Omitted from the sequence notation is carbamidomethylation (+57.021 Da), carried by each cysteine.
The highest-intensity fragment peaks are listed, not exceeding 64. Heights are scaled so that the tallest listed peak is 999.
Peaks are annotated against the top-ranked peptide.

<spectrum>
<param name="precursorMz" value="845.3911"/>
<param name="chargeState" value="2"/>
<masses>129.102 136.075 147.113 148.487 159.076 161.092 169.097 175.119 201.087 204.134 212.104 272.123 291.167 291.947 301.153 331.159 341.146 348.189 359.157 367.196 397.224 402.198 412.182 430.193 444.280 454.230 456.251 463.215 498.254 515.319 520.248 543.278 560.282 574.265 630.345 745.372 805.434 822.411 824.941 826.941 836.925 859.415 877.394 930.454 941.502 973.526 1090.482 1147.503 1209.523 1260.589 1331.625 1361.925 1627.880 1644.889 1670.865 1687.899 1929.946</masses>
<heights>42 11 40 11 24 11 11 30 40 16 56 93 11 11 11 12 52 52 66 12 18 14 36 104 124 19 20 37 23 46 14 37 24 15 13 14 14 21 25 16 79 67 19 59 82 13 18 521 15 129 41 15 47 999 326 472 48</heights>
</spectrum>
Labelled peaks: 147.113 y1 | 444.280 y4 | 515.319 y5 | 630.345 y6 | 745.372 y7 | 859.415 y8 | 930.454 y9 | 1090.482 y10 | 1147.503 y11 | 1260.589 y12 | 1331.625 y13 | 159.076 b2 | 359.157 b4 | 430.193 b5 | 543.278 b6 | 129.102 y1-H2O | 212.104 b3-H2O | 341.146 b4-H2O | 412.182 b5-H2O | 331.159 a4 | 402.198 a5 | 272.123 AEA internal
Assignment: ASAEAIGCANDDAPSLK [very strong, 99%]
Calculated monoisotopic mass: 1688.7676 Da | Mass error: +0.0 ppm | Matched intensity: 38% | Precursor neutral mass: 1688.768 Da | Residues the ladder does not order: A1-S2, A3-E4, P14-L16

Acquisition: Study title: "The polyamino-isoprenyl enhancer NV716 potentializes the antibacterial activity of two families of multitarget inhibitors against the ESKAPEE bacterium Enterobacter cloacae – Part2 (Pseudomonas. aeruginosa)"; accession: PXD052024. Organism: Pseudomonas aeruginosa BWHPSA046. For digestion, trypsin was used. The experiment used Q Exactive Plus as its mass spectrometer. Where isotope peaks gave a fragment's charge, it was converted to its singly charged m/z.